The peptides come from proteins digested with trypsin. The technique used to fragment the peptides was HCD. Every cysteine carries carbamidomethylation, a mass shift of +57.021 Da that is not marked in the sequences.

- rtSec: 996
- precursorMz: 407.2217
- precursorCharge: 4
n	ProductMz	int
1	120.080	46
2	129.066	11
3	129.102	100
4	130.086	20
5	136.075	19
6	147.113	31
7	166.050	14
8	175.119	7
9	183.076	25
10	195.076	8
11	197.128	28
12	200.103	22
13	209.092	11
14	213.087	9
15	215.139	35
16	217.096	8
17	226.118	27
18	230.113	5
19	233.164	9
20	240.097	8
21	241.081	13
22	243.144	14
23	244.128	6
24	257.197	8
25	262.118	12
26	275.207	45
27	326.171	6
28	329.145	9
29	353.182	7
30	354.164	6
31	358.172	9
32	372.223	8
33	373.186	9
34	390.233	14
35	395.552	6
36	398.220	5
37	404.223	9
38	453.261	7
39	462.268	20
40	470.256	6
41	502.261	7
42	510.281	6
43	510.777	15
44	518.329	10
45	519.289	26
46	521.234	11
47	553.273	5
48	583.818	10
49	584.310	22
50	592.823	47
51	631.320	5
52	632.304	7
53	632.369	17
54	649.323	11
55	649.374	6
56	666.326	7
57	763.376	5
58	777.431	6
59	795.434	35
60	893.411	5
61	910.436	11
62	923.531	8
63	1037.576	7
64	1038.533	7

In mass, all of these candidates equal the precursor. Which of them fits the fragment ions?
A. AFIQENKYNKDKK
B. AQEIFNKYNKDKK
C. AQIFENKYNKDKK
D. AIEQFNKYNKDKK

AQEIFNKYNKDKK, candidate B. Matched b and y ions by option: 12 for A, 15 for B, 13 for C and 13 for D.

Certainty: 99%
Ions assigned:
* 129.102 = y1-H2O
* 592.823 = y9(2+)
* 120.080 = immonium F
* 275.207 = y2
* 795.434 = y6
* 147.113 = y1
* 519.289 = y8(2+)
* 183.076 = b2-NH3
* 584.310 = y9-NH3(2+)
* 200.103 = b2
* 462.268 = y7(2+)
* 130.086 = y1-NH3
* 136.075 = immonium Y
* 632.369 = y5
* 510.777 = y8-NH3(2+)
* 390.233 = y3
* 243.144 = int(NK)
* 262.118 = int(FN)
* 521.234 = int(YNKD)
* 518.329 = y4
* 583.818 = y9-H2O(2+)
* 329.145 = b3
* 358.172 = int(NKD)
* 257.197 = y2-H2O
* 923.531 = y7
* 372.223 = y3-H2O
* 453.261 = y7-H2O(2+)
* 1037.576 = y8
* 777.431 = y6-H2O
* 244.128 = int(KD)
* 395.552 = y9(3+)
* 510.281 = y8-H2O(2+)
* 553.273 = int(FNKY)
* 398.220 = y6(2+)